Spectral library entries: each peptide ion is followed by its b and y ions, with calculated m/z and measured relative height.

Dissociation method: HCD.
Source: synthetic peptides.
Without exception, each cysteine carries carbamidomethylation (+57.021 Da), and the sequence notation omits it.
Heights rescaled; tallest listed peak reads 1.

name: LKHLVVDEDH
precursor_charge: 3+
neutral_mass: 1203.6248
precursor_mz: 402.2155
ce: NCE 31
moz: [156.077,190.126,242.186,271.104,296.202,307.624,379.245,400.146,482.230,492.329,515.173,546.278,591.398,614.242,713.310,826.394]
relInt: [1.00,0.02,0.10,0.21,0.04,0.01,0.13,0.10,0.08,0.13,0.35,0.04,0.07,0.25,0.06,0.04]
ann: ["y1","b3++","b2","y2","b5++","y5++","b3","y3","y8++","b4","y4","y9++","b5","y5","y6","y7"]

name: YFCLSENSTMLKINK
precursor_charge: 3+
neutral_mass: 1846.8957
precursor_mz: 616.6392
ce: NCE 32
moz: [147.113,261.156,311.139,373.733,374.240,424.257,467.773,471.170,502.335,524.795,584.254,589.316,615.419,632.832,689.374,746.459,769.389,842.923,847.507,934.539,1048.582,1177.625,1264.657,1377.741]
relInt: [0.36,0.86,0.79,0.04,0.61,0.07,0.07,0.54,0.57,0.18,0.04,0.18,0.43,0.93,0.61,0.46,1.00,0.25,0.39,0.32,0.39,0.21,0.64,0.07]
ann: ["y1","y2","b2","y6++","y3","y7++","y8++","b3","y4","y9++","b4","y10++","y5","y11++","y12++","y6","y13++","y14++","y7","y8","y9","y10","y11","y12"]

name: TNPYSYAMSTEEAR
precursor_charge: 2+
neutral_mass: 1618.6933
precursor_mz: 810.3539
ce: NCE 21
moz: [175.119,216.098,246.156,313.151,375.199,476.214,504.241,563.246,605.289,692.321,702.809,726.309,759.830,797.346,823.361,894.399,928.387,1057.462,1144.494,1307.557,1404.610]
relInt: [0.02,0.14,0.02,0.03,0.01,0.04,0.02,0.03,0.03,0.12,1.00,0.02,0.03,0.03,0.15,0.14,0.03,0.10,0.15,0.03,0.14]
ann: ["y1","b2","y2","b3","y3","b4","y4","b5","y5","y6","y12++","b6","y13++","b7","y7","y8","b8","y9","y10","y11","y12"]

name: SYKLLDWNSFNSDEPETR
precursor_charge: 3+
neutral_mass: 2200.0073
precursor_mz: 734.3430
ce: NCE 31
moz: [175.119,251.103,251.635,276.167,379.198,405.209,492.282,502.262,510.761,554.277,631.305,720.393,728.349,746.332,833.364,906.472,947.406,1020.515,1094.475,1107.547,1181.507,1254.615,1295.550]
relInt: [0.15,0.07,0.14,0.33,0.06,0.06,0.23,1.00,0.02,0.06,0.64,0.24,0.02,0.39,0.60,0.14,0.85,0.10,0.16,0.08,0.13,0.02,0.02]
ann: ["y1","b2","y4++","y2","b3","y3","b4","y4","b8++","b9++","y5","b6","b12++","y6","y7","b7","y8","b8","y9","b9","y10","b10","y11"]

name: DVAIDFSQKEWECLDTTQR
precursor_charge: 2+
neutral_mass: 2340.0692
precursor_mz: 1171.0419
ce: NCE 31
moz: [175.119,215.103,286.140,303.178,399.224,404.225,505.273,514.251,620.300,661.319,733.384,748.351,797.370,840.886,876.410,893.415,914.420,971.934,1019.957,1022.457,1028.476,1063.994,1113.528,1133.547,1208.536,1337.579,1448.669,1465.674,1593.733,1680.765,1827.833,1836.811,1942.860]
relInt: [0.22,0.52,1.00,0.09,0.22,0.13,0.83,0.22,0.30,0.17,0.17,0.09,0.04,0.22,0.09,0.48,0.57,0.30,0.09,0.52,0.26,0.30,0.22,0.30,0.78,0.78,0.09,0.43,0.17,0.30,0.13,0.09,0.26]
ann: ["y1","b2","b3","y2","b4","y3","y4","b5","y5","b6","y6","b7","y12++","y13++","b8","y7","y14++","y15++","b17++","y8","y16++","y17++","y18++","b10","y9","y10","b12","y11","y12","y13","y14","b15","y15"]

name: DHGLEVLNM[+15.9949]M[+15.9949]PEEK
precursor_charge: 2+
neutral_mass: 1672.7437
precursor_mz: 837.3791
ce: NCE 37
moz: [147.113,253.093,276.155,310.115,405.198,423.199,502.251,513.240,552.241,651.310,764.394,796.322,878.437,910.365,1023.449,1025.472,1122.517,1172.507]
relInt: [0.06,1.00,0.14,0.61,0.07,0.17,0.48,0.03,0.28,0.19,0.10,0.02,0.07,0.03,0.03,0.03,0.02,0.01]
ann: ["y1","b2","y2","b3","y3","b4","y4","b9++","b5","b6","b7","y6","b8","y7","y8","b9","y9","b10"]

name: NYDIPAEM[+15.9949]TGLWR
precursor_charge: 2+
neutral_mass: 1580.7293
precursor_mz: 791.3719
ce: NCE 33
moz: [175.119,278.114,361.198,393.140,474.282,506.225,531.304,538.763,595.305,632.352,779.387,908.429,979.467,1076.519,1189.603,1304.630]
relInt: [0.05,1.00,0.04,0.95,0.01,0.04,0.05,0.24,0.02,0.04,0.04,0.04,0.06,0.86,0.05,0.08]
ann: ["y1","b2","y2","b3","y3","b4","y4","y9++","y10++","y5","y6","y7","y8","y9","y10","y11"]

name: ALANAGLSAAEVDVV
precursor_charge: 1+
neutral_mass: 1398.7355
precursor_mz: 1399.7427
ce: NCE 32
moz: [185.128,256.166,370.208,441.246,498.267,611.351,698.383,769.420,840.457,969.500]
relInt: [0.53,0.42,0.89,0.95,1.00,0.63,0.61,0.71,0.50,0.34]
ann: ["b2","b3","b4","b5","b6","b7","b8","b9","b10","b11"]

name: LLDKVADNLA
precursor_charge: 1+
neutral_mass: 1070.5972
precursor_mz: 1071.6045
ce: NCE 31
moz: [227.175,342.202,470.297,569.366,602.314,640.403,730.409,755.430,845.436,869.473,982.557]
relInt: [0.15,0.27,0.52,1.00,0.06,0.56,0.09,0.53,0.11,0.23,0.45]
ann: ["b2","b3","b4","b5","y6","b6","y7","b7","y8","b8","b9"]

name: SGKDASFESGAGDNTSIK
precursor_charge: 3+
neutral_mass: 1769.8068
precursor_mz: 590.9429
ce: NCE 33
moz: [145.061,147.113,260.197,273.156,347.164,347.229,388.183,403.206,411.685,448.277,455.201,459.220,483.712,546.252,562.320,677.346,693.320,734.368,805.405,822.363,862.427,949.458,966.416,1078.501]
relInt: [0.12,0.11,0.04,0.04,0.04,0.14,0.06,0.04,0.06,0.10,0.03,0.14,0.06,0.29,0.20,0.16,0.38,1.00,0.33,0.14,0.41,0.40,0.05,0.05]
ann: ["b2","y1","y2","b3","b7++","y3","b4","y8++","b8++","y4","b9++","b5","b10++","b6","y5","y6","b7","y7","y8","b8","y9","y10","b10","y11"]

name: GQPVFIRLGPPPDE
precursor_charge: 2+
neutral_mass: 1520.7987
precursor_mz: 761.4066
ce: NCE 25
moz: [186.087,283.140,360.140,382.208,457.193,529.277,554.246,570.806,642.361,668.867,724.351,798.462,880.452,911.546,968.568,993.536,1065.620,1140.605,1239.673,1336.726]
relInt: [0.28,0.06,0.02,0.07,0.15,0.05,0.34,0.02,0.05,1.00,0.05,0.05,0.12,0.05,0.17,0.13,0.02,0.30,0.04,0.21]
ann: ["b2","b3","y3","b4","y4","b5","y5","y10++","b6","y12++","y7","b7","y8","b8","b9","y9","b10","y10","y11","y12"]

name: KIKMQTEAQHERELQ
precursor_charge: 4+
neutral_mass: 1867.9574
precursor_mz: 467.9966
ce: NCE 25
moz: [147.076,574.970,580.961]
relInt: [0.75,0.75,1.00]
ann: ["y1","b14+++","y14+++"]